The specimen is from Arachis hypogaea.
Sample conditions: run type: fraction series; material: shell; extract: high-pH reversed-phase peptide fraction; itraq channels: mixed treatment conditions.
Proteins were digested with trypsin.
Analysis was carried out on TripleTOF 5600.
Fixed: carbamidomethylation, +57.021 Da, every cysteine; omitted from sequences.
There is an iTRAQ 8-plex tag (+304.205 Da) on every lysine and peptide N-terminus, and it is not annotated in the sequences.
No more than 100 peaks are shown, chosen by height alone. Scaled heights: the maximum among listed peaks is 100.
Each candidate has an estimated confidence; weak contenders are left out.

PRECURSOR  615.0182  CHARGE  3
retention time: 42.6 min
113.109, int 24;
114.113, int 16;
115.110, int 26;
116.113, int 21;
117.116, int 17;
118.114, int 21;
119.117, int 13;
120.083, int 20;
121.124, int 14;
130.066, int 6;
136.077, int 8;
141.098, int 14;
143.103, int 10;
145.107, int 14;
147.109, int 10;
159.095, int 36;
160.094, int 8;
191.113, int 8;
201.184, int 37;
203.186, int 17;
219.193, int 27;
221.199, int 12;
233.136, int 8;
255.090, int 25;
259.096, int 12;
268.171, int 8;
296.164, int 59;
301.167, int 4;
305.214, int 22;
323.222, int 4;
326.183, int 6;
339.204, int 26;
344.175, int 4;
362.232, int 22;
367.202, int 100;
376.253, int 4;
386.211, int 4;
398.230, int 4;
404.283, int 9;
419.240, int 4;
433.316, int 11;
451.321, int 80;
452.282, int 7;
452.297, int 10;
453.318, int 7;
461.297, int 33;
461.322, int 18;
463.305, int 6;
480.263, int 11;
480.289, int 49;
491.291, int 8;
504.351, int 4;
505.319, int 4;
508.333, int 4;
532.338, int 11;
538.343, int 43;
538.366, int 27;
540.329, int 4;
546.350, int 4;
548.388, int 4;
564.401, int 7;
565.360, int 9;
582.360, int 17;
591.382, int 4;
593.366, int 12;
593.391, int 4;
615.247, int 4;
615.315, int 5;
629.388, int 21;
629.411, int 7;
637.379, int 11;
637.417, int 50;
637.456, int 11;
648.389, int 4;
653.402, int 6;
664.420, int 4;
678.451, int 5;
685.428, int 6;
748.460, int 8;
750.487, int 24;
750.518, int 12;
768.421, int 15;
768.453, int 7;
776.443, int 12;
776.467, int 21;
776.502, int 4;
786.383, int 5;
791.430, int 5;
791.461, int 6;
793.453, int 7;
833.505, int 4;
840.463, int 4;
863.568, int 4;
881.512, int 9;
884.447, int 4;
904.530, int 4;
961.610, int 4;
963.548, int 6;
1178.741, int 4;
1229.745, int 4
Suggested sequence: GVPAFWLN(+0.98)AMK
Estimated confidence: 0.99
Elemental formula: C73[13C]14H135N19[15N]2O20S; Calculated monoisotopic mass: 1842.0323 Da; Error: +0.2 ppm; Intensity explained: 31%; Bond coverage: 9 of 10; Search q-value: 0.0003; Observed mass: 1842.033 Da; Order taken from the database: P3-A4
Annotation: y1 at 451.321; y2 at 582.360; y3 at 653.402; y4 at 768.421; y5 at 881.512; b1 at 362.232; b2 at 461.297; b4 at 629.388; b5 at 776.467; a2 at 433.316; W immonium at 159.095; tag ion at 305.214; reporter at 113.109; reporter at 114.113; reporter at 115.110; reporter at 116.113; reporter at 117.116; reporter at 118.114; reporter at 119.117